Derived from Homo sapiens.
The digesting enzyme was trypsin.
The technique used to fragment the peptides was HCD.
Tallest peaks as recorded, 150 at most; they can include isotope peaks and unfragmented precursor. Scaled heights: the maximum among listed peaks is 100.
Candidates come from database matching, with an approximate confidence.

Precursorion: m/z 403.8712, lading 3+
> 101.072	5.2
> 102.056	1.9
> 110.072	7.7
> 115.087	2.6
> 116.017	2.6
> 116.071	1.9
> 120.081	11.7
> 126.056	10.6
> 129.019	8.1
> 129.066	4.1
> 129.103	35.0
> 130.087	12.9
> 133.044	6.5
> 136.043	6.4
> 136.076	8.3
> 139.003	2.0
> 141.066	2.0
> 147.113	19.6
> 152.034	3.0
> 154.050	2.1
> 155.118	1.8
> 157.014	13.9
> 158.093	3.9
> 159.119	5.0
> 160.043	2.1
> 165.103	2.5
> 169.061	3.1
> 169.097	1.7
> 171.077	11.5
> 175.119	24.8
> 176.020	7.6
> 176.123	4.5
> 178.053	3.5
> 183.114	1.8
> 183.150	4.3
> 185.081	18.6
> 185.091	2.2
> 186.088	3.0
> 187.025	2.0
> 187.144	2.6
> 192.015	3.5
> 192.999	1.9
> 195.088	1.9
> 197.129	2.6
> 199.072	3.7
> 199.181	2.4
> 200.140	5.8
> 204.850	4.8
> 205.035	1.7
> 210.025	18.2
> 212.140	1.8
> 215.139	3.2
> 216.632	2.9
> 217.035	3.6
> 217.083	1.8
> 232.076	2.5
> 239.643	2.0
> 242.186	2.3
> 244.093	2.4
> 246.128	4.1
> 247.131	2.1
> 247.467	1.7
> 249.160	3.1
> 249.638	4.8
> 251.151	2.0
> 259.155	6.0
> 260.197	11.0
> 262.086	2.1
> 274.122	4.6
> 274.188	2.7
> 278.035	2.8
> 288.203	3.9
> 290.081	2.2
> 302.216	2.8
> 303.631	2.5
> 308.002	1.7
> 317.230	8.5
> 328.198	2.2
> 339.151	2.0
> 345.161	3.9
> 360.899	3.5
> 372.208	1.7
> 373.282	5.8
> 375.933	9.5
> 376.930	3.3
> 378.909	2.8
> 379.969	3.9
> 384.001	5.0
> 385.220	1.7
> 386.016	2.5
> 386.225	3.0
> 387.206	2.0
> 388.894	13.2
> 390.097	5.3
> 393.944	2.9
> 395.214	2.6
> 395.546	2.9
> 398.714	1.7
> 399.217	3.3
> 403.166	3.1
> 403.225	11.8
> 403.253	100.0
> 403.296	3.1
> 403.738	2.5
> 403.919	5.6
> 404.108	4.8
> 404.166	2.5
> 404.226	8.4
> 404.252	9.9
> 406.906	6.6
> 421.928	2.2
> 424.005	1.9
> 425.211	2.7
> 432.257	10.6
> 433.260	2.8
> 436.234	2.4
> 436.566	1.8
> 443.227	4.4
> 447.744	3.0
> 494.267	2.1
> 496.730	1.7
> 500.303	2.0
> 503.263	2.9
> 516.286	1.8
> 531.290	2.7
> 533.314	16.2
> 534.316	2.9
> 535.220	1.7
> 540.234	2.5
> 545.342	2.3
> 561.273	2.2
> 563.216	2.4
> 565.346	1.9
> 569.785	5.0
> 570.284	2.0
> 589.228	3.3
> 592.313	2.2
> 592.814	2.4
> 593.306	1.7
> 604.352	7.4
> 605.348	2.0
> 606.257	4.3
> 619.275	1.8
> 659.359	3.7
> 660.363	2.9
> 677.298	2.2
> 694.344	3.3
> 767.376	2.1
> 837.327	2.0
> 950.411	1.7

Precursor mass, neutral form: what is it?
The expression (m/z − 1.00728) × 3 evaluates to 1208.592 Da.

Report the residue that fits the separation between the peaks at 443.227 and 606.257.
A gap of 163.030 fits methionine (M) with dioxidation, residue mass 163.030.

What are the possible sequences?
- AKQDM[Dioxidation]AC[Carbamidomethyl]LLK: 90%

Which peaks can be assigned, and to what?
[(129.103, "y1-H2O"), (147.113, "y1"), (533.314, "y4"), (130.087, "y1-NH3"), (260.197, "y2"), (604.352, "y5"), (133.044, "imm. C(cam)"), (373.282, "y3"), (200.140, "b2"), (101.072, "imm. Q"), (569.785, "y9^2"), (443.227, "b4"), (606.257, "b5"), (345.161, "int. AC[Carbamidomethyl]L"), (589.228, "b5-NH3"), (534.316, "y4 iso1"), (425.211, "b4-H2O"), (187.144, "y3^2"), (303.631, "b5^2"), (242.186, "y2-H2O"), (328.198, "b3"), (561.273, "y9-NH3^2"), (677.298, "b6"), (767.376, "y6"), (387.206, "int. C[Carbamidomethyl]LL"), (570.284, "y9^2 iso1"), (339.151, "b6^2"), (837.327, "b7"), (183.114, "b2-NH3"), (516.286, "y4-NH3"), (950.411, "b8"), (496.730, "y8-H2O^2"), (535.220, "int. KQDM[Dioxidation]")]

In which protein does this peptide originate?
Keratin, type II cuticular Hb2 (KRT82, Q9NSB4), residues 392 to 401; it is shared, with other genes numbering 1.

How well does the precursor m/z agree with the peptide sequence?
From the calculated m/z, 403.8704, an error of +2.0 ppm follows.

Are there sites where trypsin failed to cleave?
1, C-terminal to K2.